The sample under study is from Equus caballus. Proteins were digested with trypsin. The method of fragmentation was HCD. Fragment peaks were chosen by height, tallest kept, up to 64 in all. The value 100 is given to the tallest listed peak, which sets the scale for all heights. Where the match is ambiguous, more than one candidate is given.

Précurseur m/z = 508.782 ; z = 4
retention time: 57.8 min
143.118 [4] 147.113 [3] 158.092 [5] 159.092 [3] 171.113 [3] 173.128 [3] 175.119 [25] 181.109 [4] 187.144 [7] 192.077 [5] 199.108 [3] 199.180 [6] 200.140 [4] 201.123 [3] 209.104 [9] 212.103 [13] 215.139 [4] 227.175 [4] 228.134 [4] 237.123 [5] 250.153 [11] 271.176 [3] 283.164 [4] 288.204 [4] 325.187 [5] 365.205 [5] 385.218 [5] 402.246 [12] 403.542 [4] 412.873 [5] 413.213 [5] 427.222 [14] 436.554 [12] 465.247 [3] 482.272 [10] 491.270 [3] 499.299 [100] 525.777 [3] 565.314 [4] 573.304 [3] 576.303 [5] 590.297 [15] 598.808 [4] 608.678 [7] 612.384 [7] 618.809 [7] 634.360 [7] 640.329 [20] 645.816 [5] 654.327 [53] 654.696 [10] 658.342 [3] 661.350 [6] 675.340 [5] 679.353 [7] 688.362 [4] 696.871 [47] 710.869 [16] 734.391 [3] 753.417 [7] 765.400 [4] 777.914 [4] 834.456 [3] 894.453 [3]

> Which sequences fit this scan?
AHRLSAEEREQLLPNLR
Conf.: 0.99

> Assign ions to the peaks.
[(175.119, "y1"), (288.204, "y2"), (402.246, "y3"), (499.299, "y4"), (250.153, "y4++"), (612.384, "y5"), (634.360, "y10++"), (777.914, "y13++"), (834.456, "y14++"), (608.678, "y15+++"), (209.104, "b2"), (365.205, "b3"), (283.164, "b5++"), (765.400, "b7"), (525.777, "b9++"), (590.297, "b10++"), (654.327, "b11++"), (436.554, "b11+++"), (710.869, "b12++"), (158.092, "y1-NH3"), (271.176, "y2-NH3"), (385.218, "y3-NH3"), (482.272, "y4-NH3"), (645.816, "b11-NH3++"), (181.109, "a2"), (173.128, "int(LS-CO)"), (199.180, "int(LL-CO)"), (200.140, "int(NL-CO)"), (201.123, "int(LS)"), (212.103, "int(PN)"), (227.175, "int(LL)"), (228.134, "int(NL)"), (325.187, "int(LPN)")]

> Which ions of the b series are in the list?
b2, b3, b5, b7, b9, b10, b11 and b12.